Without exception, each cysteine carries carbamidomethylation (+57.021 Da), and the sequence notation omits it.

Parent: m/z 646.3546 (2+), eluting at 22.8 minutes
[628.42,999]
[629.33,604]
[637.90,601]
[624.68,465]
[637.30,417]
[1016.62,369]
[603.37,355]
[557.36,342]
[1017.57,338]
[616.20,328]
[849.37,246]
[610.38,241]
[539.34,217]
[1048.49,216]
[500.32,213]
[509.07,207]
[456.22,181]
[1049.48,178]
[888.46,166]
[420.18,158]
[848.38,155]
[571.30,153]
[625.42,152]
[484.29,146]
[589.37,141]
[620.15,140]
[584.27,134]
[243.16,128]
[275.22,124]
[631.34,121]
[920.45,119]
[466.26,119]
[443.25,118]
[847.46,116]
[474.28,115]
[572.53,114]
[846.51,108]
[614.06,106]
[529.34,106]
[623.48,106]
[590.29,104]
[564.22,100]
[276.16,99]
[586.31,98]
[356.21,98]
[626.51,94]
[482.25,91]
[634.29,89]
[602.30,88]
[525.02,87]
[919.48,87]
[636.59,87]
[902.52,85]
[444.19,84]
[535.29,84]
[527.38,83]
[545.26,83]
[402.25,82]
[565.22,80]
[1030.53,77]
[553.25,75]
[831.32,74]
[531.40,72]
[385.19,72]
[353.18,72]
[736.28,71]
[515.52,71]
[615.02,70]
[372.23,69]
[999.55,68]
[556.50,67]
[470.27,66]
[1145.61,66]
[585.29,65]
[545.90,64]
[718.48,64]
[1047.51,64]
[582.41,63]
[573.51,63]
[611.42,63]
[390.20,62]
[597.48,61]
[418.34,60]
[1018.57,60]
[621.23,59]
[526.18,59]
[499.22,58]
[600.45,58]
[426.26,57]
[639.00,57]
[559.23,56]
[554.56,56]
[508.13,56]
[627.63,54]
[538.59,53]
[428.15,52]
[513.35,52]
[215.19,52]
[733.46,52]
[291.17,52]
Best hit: FQGLQQTVDKK (99%)
Monoisotopic mass: 1290.6932 Da
Explained intensity: 15%
Bond coverage: 6 of 10
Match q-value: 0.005
Protein: Cubilin (CUBN, O60494)
Location: 124-134
Organism: Homo sapiens
Observed mass: 1290.695 Da
Residues whose order the peaks leave open: F1-Q2, G3-L4, Q6-V8
Fragment ions: y2 = 275.22 | y3-H2O = 372.23 | y3 = 390.20 | a4 = 418.34 | b4-H2O = 428.15 | y9^2+ = 509.07 | b5-NH3 = 557.36 | precursor-H2O^2+ = 637.30 | y6 = 718.48 | y7 = 846.51 | b8 = 902.52 | y9 = 1016.62 | b10 = 1145.61

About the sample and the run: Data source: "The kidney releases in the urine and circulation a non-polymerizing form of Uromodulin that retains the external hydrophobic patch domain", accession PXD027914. Derived from Homo sapiens. Sample details: method: Orbitrap Fusion Lumos, trypsin digest, CID. Digested with trypsin. Peptides were fragmented with CID. Fragment tolerance: 0.5 m/z.